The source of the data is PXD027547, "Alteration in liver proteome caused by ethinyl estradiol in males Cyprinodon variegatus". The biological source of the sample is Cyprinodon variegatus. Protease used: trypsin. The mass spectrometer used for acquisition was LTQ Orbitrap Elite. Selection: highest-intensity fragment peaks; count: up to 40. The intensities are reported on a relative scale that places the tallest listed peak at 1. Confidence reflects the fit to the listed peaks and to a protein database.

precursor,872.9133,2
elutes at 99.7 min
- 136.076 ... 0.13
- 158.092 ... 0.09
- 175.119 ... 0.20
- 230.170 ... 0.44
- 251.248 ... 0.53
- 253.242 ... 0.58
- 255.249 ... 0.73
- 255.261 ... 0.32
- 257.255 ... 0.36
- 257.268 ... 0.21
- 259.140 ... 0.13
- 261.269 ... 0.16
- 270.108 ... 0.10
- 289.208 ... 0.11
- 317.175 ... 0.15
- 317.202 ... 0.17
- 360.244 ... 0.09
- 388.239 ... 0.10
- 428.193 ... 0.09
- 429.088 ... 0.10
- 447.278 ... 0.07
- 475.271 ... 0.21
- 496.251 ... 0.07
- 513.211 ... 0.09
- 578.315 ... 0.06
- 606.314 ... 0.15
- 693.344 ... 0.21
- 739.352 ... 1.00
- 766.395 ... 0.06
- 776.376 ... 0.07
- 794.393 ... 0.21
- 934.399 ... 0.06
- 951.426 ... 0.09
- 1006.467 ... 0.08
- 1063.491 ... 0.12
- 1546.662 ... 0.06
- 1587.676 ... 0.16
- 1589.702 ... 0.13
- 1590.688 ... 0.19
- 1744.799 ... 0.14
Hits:
1. (+229.16)-SASMSTPDGWGYTR	0.99
Formula: C72[13C]4H114N19[15N]O25S
Calculated mass: 1743.8089 Da
Precursor mass error: +1.8 ppm
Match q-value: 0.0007
Stretches of unproven order: P7-D8, G11-T13
Annotation: 136.076: Y immonium | 158.092: y1-NH3 | 175.119: y1 | 230.170: cleaved tag | 259.140: y2-NH3 | 270.108: internal PDG | 289.208: a1 | 317.202: b1 | 360.244: a2 | 388.239: b2 | 447.278: a3 | 475.271: b3 | 496.251: y4 | 513.211: internal PDGWG | 578.315: a4 | 606.314: b4 | 693.344: b5 | 739.352: y6 | 766.395: a6 | 776.376: b6-H2O | 794.393: b6 | 934.399: y8-NH3 | 951.426: y8 | 1006.467: b8 | 1063.491: b9